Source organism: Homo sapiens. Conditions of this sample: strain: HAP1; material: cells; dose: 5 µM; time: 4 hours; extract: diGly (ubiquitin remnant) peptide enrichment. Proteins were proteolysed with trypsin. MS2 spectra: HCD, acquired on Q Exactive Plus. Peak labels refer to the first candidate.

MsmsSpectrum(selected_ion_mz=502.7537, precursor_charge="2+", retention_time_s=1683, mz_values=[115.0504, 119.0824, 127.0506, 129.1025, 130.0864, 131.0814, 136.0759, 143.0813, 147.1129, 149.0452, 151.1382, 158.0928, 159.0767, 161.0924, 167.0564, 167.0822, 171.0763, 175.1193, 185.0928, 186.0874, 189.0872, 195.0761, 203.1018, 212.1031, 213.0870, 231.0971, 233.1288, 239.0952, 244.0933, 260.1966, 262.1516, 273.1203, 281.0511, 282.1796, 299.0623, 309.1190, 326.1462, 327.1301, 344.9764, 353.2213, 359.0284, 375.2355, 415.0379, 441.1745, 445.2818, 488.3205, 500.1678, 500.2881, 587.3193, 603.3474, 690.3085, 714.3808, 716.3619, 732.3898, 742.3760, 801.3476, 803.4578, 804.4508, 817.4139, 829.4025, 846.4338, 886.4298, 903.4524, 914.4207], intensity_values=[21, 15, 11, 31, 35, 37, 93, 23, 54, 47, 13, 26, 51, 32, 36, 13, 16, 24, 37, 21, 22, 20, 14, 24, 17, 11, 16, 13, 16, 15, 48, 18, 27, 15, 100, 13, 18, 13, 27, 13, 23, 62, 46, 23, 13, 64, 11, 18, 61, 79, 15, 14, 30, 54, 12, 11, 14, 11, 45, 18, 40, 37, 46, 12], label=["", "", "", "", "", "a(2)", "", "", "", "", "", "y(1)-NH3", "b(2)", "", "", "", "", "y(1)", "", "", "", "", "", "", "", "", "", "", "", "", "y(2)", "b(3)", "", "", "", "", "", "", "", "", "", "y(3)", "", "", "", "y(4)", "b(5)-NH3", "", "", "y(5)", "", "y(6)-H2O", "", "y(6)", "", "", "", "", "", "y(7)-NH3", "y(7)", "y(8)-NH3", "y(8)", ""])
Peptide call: TGNEDIISR, 99%
Chemical formula: C40H69N13O17
Matched intensity: 34%
Organism: Homo sapiens
Precursor neutral mass: 1003.493 Da